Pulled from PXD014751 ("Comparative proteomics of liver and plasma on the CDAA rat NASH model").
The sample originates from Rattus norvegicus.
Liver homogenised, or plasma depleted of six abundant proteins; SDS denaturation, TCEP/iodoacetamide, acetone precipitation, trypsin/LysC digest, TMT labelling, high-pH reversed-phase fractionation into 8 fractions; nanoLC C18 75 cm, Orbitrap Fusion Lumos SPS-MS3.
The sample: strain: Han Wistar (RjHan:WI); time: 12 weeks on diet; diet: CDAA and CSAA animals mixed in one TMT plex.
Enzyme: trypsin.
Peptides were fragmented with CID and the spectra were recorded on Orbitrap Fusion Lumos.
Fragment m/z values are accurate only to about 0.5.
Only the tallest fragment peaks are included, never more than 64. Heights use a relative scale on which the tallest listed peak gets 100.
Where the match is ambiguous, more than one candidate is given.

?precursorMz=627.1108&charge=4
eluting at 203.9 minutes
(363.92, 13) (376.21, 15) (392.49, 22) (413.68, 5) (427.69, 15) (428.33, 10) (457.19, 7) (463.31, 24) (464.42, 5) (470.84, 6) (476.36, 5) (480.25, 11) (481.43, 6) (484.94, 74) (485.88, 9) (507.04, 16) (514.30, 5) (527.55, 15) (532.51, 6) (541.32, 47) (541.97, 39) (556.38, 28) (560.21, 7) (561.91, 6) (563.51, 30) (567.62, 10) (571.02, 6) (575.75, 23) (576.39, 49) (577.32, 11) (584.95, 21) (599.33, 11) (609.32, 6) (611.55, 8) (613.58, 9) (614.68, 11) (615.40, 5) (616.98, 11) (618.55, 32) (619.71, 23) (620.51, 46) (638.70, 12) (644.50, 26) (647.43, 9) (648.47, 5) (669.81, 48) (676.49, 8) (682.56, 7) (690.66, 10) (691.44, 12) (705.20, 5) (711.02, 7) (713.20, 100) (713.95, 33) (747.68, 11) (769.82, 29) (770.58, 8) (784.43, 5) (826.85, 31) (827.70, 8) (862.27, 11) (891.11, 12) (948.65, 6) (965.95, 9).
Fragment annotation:
mz,ion
363.92,b4^2
376.21,y1
392.49,b5^2
427.69,b6^2
463.31,y2
464.42,y2 M+1
480.25,b2
484.94,b7^2
507.04,y7^2
541.32,b8^2
563.51,y8^2
576.39,y3
577.32,y3 M+1
584.95,b9^2
647.43,y4
648.47,y4 M+1
669.81,y10^2
713.20,y11^2
747.68,b12^2
769.82,y12^2
784.43,y5
826.85,y13^2
862.27,y14^2
Best hit: [+229.1629]-LHMDGANLSVLLVEHALSK[+229.1629]
Est. probability: 99%
Could also be: n/a
Explained intensity: 54%; Bonds covered: 14 of 18; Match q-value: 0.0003; Protein match: Staphylococcal nuclease domain-containing protein 1 (Snd1, Q66X93); Neutral mass: 2504.414 Da